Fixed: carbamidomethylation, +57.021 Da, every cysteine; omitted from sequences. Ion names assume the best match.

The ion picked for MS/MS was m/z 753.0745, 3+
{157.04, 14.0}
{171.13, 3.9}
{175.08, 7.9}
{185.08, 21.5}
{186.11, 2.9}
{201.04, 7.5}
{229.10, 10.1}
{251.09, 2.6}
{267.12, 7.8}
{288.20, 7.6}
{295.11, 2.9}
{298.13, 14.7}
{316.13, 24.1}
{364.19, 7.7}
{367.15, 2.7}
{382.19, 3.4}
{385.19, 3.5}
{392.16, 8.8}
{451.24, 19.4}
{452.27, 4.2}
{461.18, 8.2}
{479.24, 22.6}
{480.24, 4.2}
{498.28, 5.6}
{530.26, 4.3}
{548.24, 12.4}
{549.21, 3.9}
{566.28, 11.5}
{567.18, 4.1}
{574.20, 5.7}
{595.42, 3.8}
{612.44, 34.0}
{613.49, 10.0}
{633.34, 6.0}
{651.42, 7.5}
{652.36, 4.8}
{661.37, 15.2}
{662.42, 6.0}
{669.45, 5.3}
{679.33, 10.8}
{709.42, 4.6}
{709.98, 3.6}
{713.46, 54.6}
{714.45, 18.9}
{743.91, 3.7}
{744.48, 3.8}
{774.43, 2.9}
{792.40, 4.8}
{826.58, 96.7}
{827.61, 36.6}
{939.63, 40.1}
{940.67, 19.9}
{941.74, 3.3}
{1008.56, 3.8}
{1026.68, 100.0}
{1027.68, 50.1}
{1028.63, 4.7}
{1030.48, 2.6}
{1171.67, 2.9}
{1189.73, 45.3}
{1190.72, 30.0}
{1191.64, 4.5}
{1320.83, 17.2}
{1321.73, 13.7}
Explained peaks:
y2-17 229.10
y5-18 530.26
y5 548.24
y5 M+1 549.21
Best candidate: TAPLPGPAQAGAGQPLPKGCAAVK
Chance of being right: 0.45

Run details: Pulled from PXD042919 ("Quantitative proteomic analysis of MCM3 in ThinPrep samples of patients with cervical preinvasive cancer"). Species of origin: Homo sapiens. Sample conditions: material: cervical cytology cells (ThinPrep liquid-based sample); method: Orbitrap Fusion, DDA. The proteins underwent trypsin digestion. Fragment masses are of low resolution, good to about 0.5 m/z.